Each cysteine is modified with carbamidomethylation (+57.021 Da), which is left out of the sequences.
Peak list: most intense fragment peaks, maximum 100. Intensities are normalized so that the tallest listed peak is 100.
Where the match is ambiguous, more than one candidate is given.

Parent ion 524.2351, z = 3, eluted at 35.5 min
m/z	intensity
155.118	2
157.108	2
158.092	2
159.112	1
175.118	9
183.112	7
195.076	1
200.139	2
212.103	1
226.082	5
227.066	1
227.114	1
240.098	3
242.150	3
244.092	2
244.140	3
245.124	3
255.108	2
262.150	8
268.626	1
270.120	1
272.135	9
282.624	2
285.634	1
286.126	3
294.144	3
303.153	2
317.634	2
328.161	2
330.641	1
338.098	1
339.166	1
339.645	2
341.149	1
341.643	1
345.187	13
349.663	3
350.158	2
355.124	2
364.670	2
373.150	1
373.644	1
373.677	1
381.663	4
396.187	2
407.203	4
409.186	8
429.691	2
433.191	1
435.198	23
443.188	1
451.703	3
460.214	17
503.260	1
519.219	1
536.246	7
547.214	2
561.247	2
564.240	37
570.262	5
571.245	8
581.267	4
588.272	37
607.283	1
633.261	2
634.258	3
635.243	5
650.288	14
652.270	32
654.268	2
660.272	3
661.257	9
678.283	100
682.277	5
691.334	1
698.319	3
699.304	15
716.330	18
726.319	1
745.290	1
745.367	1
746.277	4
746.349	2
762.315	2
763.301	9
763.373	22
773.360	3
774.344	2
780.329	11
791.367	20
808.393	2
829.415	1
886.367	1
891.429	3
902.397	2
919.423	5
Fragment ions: y1 175.118, y2 262.150, y3 409.186, y5 652.270, y6 780.329, y10++ 650.288, b2 272.135, b3 435.198, b4 564.240, b4++ 282.624, b5 678.283, b5++ 339.645, b6 791.367, b6++ 396.187, b7 919.423, b7++ 460.214, y1-H2O 157.108, y1-NH3 158.092, y2-NH3 245.124, y3-CH4SO 345.187, y5-CH4SO 588.272, y5-H2O 634.258, y5-NH3 635.243, y5-H2O++ 317.634, y6-CH4SO 716.330, y6-H2O 762.315, y6-NH3 763.301, y6-H2O++ 381.663, y7-CH4SO 829.415, b2-NH3 255.108, b4-NH3 547.214, b5-H2O 660.272, b5-NH3 661.257, b5-H2O++ 330.641, b6-H2O 773.360, b6-NH3 774.344, b7-NH3 902.397, b7-NH3++ 451.703, a2 244.140, a3 407.203, a4 536.246, a6 763.373, a7 891.429, internal EN-H2O 226.082, internal LQ 242.150, internal EN 244.092
Peptide: RDYENLQQDM[Oxidation]SR, 99%
PTMs: oxidation on M10
Elemental formula: C62H99N21O25S
Monoisotopic mass: 1569.6842 Da
Precursor error: -0.4 ppm
Backbone bonds with an ion: 9 of 11
Observed mass: 1569.683 Da
Order taken from the database: R1-D2, Q8-D9

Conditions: Organisms in this study: Homo sapiens and Doryteuthis pealeii. Digestion was done with trypsin. Spectra were acquired by HCD fragmentation; the instrument was Orbitrap Exploris 480.